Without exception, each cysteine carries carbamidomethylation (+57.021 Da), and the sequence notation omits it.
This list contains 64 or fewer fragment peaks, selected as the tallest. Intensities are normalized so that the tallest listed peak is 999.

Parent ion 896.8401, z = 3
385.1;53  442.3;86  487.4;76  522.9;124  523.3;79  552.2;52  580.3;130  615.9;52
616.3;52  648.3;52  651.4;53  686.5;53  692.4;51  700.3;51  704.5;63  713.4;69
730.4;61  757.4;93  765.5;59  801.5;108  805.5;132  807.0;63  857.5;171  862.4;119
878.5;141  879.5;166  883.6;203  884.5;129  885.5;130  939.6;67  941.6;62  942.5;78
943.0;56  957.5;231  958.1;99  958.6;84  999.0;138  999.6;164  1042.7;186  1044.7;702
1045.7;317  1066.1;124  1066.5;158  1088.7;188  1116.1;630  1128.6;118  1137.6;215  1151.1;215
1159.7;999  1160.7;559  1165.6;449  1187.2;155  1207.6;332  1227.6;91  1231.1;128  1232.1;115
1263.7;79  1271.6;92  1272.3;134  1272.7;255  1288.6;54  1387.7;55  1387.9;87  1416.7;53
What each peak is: 1159.7 y11 or b12, 1044.7 y10, 1045.7 y10 isotope, 1272.7 y12, 957.5 b10-18 or y19^2+, 1088.7 b11, 1042.7 y21^2+, 857.5 y17^2+, 580.3 y11^2+ or b12^2+, 522.9 y10^2+, 862.4 b9, 757.4 b8-18, 1271.6 b26^2+, 1387.9 y13, 487.4 y5, 704.5 b7, 651.4 b14^2+, 686.5 b7-18, 1416.7 b15, 615.9 b13^2+
Potential peptides: {"TTTTSLVASILAAADLDPTFVIGGLLK": 0.99}
Chemical formula: C122H206N28O39; Precursor mass error: -0.5 ppm; Matched intensity: 40%; Cleavages seen: 11 of 26; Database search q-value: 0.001; Protein: UDP-N-acetylmuramate--L-alanine ligase (BAE30_00570, A0A1E7Z3N6); Neutral mass: 2687.498 Da; Stretches of unproven order: T1-L6, A8-S9, L16-D17, P18-I22, G23-L26

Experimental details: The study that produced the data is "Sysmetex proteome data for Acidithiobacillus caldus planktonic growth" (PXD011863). The biological source of the sample is Acidithiobacillus caldus. Cells pelleted, proteins acetone-precipitated, urea/thiourea dissolved, reduced, alkylated, digested with LysC and trypsin, STAGE-tip cleanup; nanoUPLC HSS T3 C18, 180 min gradient, LTQ Orbitrap Elite positive mode, CID ion-trap MS/MS. Conditions of this sample: material: planktonic cells. The digesting enzyme was trypsin. Which instrument? LTQ Orbitrap Elite. Low-resolution MS/MS; allow 0.5 m/z on fragment masses.